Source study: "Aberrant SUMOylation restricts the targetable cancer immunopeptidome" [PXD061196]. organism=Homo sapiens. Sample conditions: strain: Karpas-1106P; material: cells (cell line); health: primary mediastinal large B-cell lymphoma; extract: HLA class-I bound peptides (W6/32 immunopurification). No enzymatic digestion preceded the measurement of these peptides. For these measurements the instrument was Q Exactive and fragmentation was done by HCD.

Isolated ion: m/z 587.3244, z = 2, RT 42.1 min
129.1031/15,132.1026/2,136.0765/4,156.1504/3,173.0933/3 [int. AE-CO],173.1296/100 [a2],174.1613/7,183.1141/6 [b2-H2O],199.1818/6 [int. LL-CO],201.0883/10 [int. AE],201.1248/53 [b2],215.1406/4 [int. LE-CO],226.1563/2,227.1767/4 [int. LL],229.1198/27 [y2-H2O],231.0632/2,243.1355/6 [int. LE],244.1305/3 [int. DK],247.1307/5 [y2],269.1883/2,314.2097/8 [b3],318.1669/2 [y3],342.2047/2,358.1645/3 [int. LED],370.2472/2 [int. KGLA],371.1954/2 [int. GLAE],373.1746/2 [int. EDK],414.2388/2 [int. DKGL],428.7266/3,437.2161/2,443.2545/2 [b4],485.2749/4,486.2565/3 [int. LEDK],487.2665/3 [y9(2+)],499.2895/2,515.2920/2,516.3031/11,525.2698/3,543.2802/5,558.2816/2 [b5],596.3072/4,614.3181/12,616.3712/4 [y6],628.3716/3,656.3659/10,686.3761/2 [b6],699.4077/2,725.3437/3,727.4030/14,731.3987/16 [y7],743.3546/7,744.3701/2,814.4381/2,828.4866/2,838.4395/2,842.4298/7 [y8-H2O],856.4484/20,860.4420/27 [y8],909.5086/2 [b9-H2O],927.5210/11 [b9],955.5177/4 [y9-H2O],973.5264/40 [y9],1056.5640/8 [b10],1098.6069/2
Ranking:
1. SLLEDKGLAEV [0.99]
Formula: C51H88N12O19 | Calculated mass: 1172.6289 Da | Bonds covered: 8 of 10 | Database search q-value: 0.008 | From protein: Retinoid-inducible serine carboxypeptidase (SCPEP1, Q9HB40) | Residues: 220-230 | Precursor neutral mass: 1172.634 Da | Order not fixed by the main ion series: S1-L2, G7-L8